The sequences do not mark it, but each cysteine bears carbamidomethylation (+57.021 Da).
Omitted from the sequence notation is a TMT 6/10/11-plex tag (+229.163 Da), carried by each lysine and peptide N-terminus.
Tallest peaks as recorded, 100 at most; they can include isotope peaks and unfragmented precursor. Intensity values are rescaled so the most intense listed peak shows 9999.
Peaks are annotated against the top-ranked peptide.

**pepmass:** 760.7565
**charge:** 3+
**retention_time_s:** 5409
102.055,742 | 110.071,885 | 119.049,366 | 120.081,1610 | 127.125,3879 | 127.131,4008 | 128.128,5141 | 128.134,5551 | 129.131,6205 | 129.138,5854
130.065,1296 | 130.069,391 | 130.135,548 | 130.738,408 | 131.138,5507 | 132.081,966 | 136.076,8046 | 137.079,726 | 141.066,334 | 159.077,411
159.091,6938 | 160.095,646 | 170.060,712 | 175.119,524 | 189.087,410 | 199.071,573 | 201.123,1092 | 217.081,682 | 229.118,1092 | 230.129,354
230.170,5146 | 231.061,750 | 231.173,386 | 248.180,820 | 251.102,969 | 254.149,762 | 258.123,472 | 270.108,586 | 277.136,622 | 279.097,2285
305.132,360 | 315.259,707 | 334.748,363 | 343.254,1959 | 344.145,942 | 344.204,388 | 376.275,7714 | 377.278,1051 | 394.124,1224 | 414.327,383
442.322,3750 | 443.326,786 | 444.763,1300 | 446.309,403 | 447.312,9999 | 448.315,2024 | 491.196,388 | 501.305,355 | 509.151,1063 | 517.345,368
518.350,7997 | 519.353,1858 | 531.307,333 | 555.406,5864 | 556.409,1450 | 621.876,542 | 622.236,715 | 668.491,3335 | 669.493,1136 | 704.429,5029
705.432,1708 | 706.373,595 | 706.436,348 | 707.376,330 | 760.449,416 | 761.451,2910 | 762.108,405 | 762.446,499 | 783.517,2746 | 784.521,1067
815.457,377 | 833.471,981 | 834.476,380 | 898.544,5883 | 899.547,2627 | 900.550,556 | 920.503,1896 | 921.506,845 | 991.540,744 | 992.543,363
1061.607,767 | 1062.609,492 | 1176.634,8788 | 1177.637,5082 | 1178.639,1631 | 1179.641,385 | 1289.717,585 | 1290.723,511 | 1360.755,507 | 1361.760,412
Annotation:
- 376.275: y1
- 447.312: y2
- 518.350: y3
- 704.429: y4
- 833.471: y5
- 920.503: y6
- 991.540: y7
- 343.254: b1
- 442.322: b2
- 555.406: b3
- 668.491: b4
- 783.517: b5
- 898.544: b6
- 1061.607: b7
- 1176.634: b8
- 1289.717: b9
- 1360.755: b10
- 344.204: y4-NH3++
- 815.457: y5-H2O
- 315.259: a1
- 414.327: a2
- 141.066: int(AS-H2O)
- 159.077: int(AS)
- 189.087: int(SE-CO)
- 199.071: int(SE-H2O)
- 201.123: int(LD-CO)
- 217.081: int(SE)
- 229.118: int(LD)
- 230.129: int(WA-CO)
- 231.061: int(DD)
- 251.102: int(DY-CO)
- 258.123: int(WA)
- 279.097: int(DY)
- 344.145: int(LDD)
- 394.124: int(DDY)
- 509.151: int(DDYD)
- 102.055: immonium E
- 136.076: immonium Y
- 159.091: immonium W
- 230.170: intact tag
- 127.125: tag reporter
- 127.131: tag reporter
- 128.128: tag reporter
- 128.134: tag reporter
- 129.131: tag reporter
- 129.138: tag reporter
- 130.135: tag reporter
- 131.138: tag reporter
- 137.079: immonium Y M+1
- 160.095: immonium W M+1
- 231.173: intact tag M+1
- 377.278: y1 M+1
- 443.326: b2 M+1
- 448.315: y2 M+1
- 519.353: y3 M+1
- 556.409: b3 M+1
- 669.493: b4 M+1
- 705.432: y4 M+1
- 706.436: y4 M+2
- 784.521: b5 M+1
- 834.476: y5 M+1
- 899.547: b6 M+1
- 900.550: b6 M+2
- 921.506: y6 M+1
- 992.543: y7 M+1
- 1062.609: b7 M+1
- 1177.637: b8 M+1
- 1178.639: b8 M+2
- 1179.641: b8 M+3
- 1290.723: b9 M+1
- 1361.760: b10 M+1
Suggested sequence: LVILDDYDLASEWAAK (confidence 99%)
Modified residues: only the fixed ones
Monoisotopic mass: 2279.2455 Da
Mass error: +1.0 ppm
Intensity explained: 89%
Protein match: Glucosamine-6-phosphate isomerase (gnpda2, A0A669CLH9)
Protein's organism: Oreochromis niloticus
Precursor neutral mass: 2279.248 Da

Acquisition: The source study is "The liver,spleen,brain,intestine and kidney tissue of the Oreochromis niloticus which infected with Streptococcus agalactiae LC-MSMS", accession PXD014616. The biological material was derived from Oreochromis niloticus niloticus. Experimental condition: fraction: 10. The proteins had been digested by trypsin. The spectra come from Q Exactive, and fragmentation was by HCD.